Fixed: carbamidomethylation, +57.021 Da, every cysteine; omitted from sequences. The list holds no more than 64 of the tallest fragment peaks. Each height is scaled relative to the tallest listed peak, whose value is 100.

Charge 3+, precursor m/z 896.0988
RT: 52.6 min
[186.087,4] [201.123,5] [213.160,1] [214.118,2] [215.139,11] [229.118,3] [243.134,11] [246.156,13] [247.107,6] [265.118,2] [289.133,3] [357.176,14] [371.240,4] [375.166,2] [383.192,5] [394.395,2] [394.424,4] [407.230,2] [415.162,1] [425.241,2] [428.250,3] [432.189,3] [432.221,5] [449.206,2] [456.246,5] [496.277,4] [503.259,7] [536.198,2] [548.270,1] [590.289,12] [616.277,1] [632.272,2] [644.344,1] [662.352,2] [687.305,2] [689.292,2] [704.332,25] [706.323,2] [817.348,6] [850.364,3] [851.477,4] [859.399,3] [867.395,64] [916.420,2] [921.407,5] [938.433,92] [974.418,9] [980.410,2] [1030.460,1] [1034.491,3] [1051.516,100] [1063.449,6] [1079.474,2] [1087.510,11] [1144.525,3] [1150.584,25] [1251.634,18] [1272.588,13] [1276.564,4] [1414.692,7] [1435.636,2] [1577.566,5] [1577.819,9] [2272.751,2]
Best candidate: IENVCKDDLGQYTVIAYNSAGEAR (confidence 99%)
PTMs: only the fixed ones | Monoisotopic mass: 2685.2704 Da | Error: +1.5 ppm | Bonds covered: 19 of 23 | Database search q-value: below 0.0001 | Source protein: Titin (A0A5K4F423) | Residues: 8233-8256 | Precursor neutral mass: 2685.275 Da | Stretches of unproven order: I1-E2, K6-D7, G21-E22, A23-R24
Peak assignments:
ion	m/z
y2	246.156
y4	432.221
y5	503.259
y6	590.289
y7	704.332
y8	867.395
y9	938.433
y10	1051.516
y11	1150.584
y12	1251.634
y13	1414.692
b2	243.134
b3	357.176
b4	456.246
b5	616.277
b7	859.399
b8	974.418
b9	1087.510
b10	1144.525
b11	1272.588
y7-NH3	687.305
y8-NH3	850.364
y9-NH3	921.407
y10-NH3	1034.491
a2	215.139
a4	428.250
int GQ	186.087
int TV	201.123
int VI	213.160
int NV	214.118
int DL	229.118
int YT-H2O	247.107
int YT	265.118
int CK	289.133

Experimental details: The sample material stems from Schistosoma mansoni. Sample conditions: material: esophageal fragment; time: adult, 45 days after mouse infection. The protease used was trypsin.